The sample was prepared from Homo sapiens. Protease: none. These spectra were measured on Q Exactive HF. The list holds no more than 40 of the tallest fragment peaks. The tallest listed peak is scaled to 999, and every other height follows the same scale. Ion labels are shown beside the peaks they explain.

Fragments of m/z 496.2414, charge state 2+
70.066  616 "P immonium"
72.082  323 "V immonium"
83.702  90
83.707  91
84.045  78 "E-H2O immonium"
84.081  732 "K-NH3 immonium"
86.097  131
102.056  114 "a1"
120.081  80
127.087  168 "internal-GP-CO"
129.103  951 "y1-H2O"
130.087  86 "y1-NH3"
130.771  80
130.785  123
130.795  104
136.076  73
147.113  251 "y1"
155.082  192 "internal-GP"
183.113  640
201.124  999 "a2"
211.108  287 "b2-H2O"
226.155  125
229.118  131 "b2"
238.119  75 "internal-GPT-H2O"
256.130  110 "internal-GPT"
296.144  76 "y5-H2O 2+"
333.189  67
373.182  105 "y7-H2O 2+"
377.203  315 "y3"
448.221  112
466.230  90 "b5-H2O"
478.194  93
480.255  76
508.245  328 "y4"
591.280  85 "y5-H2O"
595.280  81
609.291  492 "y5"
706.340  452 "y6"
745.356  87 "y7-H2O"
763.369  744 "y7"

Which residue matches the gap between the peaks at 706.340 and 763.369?
Gap 57.029: glycine (G), residue mass 57.021.

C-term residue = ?
Lysine (K)

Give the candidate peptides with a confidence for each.
EVGPTMTEK
Probability correct: 99%
Close rivals: -

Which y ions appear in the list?
y1, y3, y4, y5, y6 and y7.